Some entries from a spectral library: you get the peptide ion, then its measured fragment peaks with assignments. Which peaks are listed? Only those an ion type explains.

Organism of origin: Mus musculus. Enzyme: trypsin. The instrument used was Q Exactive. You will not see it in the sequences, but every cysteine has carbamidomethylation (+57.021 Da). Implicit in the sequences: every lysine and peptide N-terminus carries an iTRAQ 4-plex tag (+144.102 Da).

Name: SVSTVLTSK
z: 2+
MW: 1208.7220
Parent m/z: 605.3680
#mass/charge	Intensity %	Annotation
145.109	61	tag ion
204.146	25	a_1
232.141	77	b_1
291.215	80	y_1
303.215	19	a_2
331.209	31	b_2
378.247	79	y_2
390.247	31	a_3
400.232	27	b_3-H2O
418.242	21	b_3
479.295	100	y_3
501.279	56	b_4-H2O
519.290	28	b_4
592.379	85	y_4
600.348	30	b_5-H2O
618.357	16	b_5
691.448	29	y_5
792.496	23	y_6
879.527	46	y_7
978.594	16	y_8
$$$$
Reliability: almost certain

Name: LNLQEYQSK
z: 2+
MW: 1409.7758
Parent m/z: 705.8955
#mass/charge	Intensity %	Annotation
136.076	22	immonium Y
145.108	100	tag ion
228.134	10	internal-NL
230.198	27	a_1
258.109	13	internal-QE
258.193	51	b_1
291.215	94	y_1
372.236	62	b_2
378.247	94	y_2
457.325	39	a_3
485.320	53	b_3
488.293	16	y_3-H2O
489.279	37	y_3-NH3
506.306	28	y_3
613.378	30	b_4
669.368	72	y_4
742.423	32	b_5
780.403	16	y_5-H2O
798.414	44	y_5
905.490	12	b_6
909.445	30	y_6-NH3
926.469	28	y_6
1039.555	21	y_7
1136.573	12	y_8-NH3
1153.598	25	y_8
$$$$
Reliability: almost certain

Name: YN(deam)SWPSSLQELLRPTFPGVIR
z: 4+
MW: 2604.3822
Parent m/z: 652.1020
#mass/charge	Intensity %	Annotation
120.081	29	immonium F
136.076	16	immonium Y
145.108	18	tag ion
157.097	14	internal-GV
159.092	68	immonium W
175.119	58	y_1
271.176	24	y_5(2+)
308.173	20	b_1
423.199	61	b_2
492.221	33	b_3-H2O
510.232	68	b_3
541.345	36	y_5
578.354	21	y_10(2+)
634.896	45	y_11(2+)
668.316	41	a_4
678.301	53	b_4-H2O
696.311	82	b_4
699.417	83	y_12(2+)
754.935	36	y_13-NH3(2+)
763.446	100	y_13(2+)
819.988	37	y_14(2+)
862.387	13	b_6-H2O
863.504	62	y_15(2+)
886.515	81	y_8
898.512	14	y_16-NH3(2+)
907.020	78	y_16(2+)
947.039	13	y_17-NH3(2+)
949.417	20	b_7-H2O
955.548	38	y_17(2+)
1025.586	16	y_9-NH3
$$$$
Reliability: almost certain

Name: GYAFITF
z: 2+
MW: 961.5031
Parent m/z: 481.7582
#mass/charge	Intensity %	Annotation
120.081	53	immonium F
136.076	33	immonium Y
166.086	40	y_1
202.130	12	b_1
267.134	20	y_2
337.199	7	a_2
365.194	21	b_2
408.235	17	a_3
436.231	100	b_3
555.304	39	a_4
565.291	6	b_4-H2O
583.300	59	b_4
$$$$
Reliability: almost certain

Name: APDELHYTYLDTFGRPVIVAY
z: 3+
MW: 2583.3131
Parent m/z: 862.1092
#mass/charge	Intensity %	Annotation
110.071	100	immonium H
120.081	32	immonium F
136.076	56	immonium Y
145.108	32	tag ion
169.133	8	internal-PV-CO
182.081	22	y_1
188.151	14	a_1
197.129	12	internal-PV
216.146	16	b_1
253.118	10	y_2
301.129	9	internal-HY
342.130	18	internal-PDE
404.209	56	b_6(2+)
428.226	27	b_3
455.212	11	internal-PDEL
527.259	27	b_8-H2O(2+)
557.269	58	b_4
642.359	14	a_5
670.353	77	b_5
807.411	14	b_6
1021.580	8	y_9
1122.629	17	y_10
1237.662	10	y_11
1238.656	10	y_11 isotope
1350.744	11	y_12
$$$$
Reliability: almost certain